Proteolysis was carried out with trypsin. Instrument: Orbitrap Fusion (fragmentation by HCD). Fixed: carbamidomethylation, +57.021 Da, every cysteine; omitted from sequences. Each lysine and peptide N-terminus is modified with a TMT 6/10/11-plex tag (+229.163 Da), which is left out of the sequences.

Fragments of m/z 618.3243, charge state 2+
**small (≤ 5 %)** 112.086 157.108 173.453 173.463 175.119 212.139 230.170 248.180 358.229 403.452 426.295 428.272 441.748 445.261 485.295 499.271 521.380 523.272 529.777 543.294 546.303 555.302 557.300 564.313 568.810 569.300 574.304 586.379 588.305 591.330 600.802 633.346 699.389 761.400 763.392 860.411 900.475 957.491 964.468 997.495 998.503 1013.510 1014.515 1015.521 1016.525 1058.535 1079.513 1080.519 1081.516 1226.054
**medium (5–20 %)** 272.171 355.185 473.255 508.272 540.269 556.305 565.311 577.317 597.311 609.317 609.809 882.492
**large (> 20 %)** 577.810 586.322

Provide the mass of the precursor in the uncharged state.
That works out to 1234.634 Da: (m/z − 1.00728) × 2.

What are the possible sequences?
QDTSM(ox)RPR
Posterior probability: 99%

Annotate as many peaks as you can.
* 175.119 = y1
* 272.171 = y2
* 428.272 = y3
* 763.392 = y6
* 358.229 = b1
* 473.255 = b2
* 574.304 = b3
* 964.468 = b6
* 157.108 = y1-H2O
* 557.300 = y4-H2O
* 699.389 = y6-CH4SO
* 860.411 = y7-H2O
* 900.475 = b6-CH4SO
* 445.261 = a2
* 546.303 = a3
* 586.322 = prec-CH4SO++
* 609.317 = prec-H2O++
* 609.809 = prec-NH3++
* 112.086 = R-NH3 immonium
* 230.170 = whole tag

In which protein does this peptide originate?
Izumo sperm-egg fusion protein 4 (IZUMO4, Q1ZYL8), residues 180 to 187.

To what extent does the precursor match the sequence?
That is an error of +4.0 ppm, since the calculated m/z is 618.3218.